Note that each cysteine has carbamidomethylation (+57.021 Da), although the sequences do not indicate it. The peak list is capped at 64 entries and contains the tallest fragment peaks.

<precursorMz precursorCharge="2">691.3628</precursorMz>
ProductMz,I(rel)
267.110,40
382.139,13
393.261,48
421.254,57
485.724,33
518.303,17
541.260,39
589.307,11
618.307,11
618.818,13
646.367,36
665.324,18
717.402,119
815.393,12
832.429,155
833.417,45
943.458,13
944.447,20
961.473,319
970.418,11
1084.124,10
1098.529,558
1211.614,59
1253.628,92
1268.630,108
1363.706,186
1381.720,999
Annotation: 518.303 [y4] | 646.367 [y5 +Q] | 717.402 [y6 +A] | 832.429 [y7 +D] | 961.473 [y8 +E] | 1098.529 [y9 +H] | 1211.614 [y10 +I] | 1268.630 [y11 +G] | 421.254 [b4] | 665.324 [b6 +ED] | 618.307 [b11^2] | 815.393 [y7-NH3] | 943.458 [y8-H2O] | 944.447 [y8-NH3] | 541.260 [y9-NH3^2] | 393.261 [a4] | 1381.720 [parent] | 267.110 [int(HE)] | 382.139 [int(HED)]
Top candidate: LGIHEDAQNRTK [confident, 99%]
Modifications: none
Formula: C57H96N20O20
Calculated mass: 1380.7110 Da
Mass error: +0.1 ppm
Backbone bonds with an ion: 9 of 11
From protein: Heat shock protein 83 (LOC113496266, A0A7E5VSK5)
Location: 438-449
Observed mass: 1380.711 Da
Stretches of unproven order: N9-T11

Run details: The study's record names Spodoptera frugiperda and Trichoplusia ni. The sample: strain: High Five; material: cells; extract: tryptic peptides, high pH reversed-phase prefractionated; method: MaxQuant Andromeda peak list, HCD FTMS. Protease: trypsin. Note that fragments of known charge are reported as if singly charged.